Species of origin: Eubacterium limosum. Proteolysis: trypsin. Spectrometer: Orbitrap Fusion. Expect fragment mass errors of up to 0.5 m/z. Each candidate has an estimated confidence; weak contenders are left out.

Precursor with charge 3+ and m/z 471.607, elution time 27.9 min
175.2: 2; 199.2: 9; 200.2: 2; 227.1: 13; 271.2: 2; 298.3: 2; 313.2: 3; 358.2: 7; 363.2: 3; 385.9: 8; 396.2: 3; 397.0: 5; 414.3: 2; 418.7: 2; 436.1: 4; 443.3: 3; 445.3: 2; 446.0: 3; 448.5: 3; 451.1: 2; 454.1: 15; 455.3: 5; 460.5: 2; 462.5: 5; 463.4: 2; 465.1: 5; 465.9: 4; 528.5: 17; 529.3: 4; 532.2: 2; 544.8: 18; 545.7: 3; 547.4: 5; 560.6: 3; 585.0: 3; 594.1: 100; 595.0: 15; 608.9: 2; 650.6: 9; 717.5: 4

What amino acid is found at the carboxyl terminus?
Arginine [R].

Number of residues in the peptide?
Its length is 13 residues.

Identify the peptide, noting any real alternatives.
  ILMIGDVVSRPGR, 0.99

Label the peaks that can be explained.
175.2 -> y1 | 199.2 -> a2 | 227.1 -> b2 | 358.2 -> b3 | 385.9 -> y7^2 | 528.5 -> y10^2 or b5 | 594.1 -> y11^2 | 650.6 -> y12^2

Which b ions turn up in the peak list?
b2 and b3.

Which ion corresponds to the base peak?
m/z 594.1, ion y11^2, the last 11 residues (MIGDVVSRPGR), charge 2+.

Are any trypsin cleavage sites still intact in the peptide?
Missed cleavages: none.

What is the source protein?
TIGR00282 family metallophosphoesterase (PTZ04_20575, A0ABT5UUM0), residues 3 to 15; it is shared, with other genes numbering 2.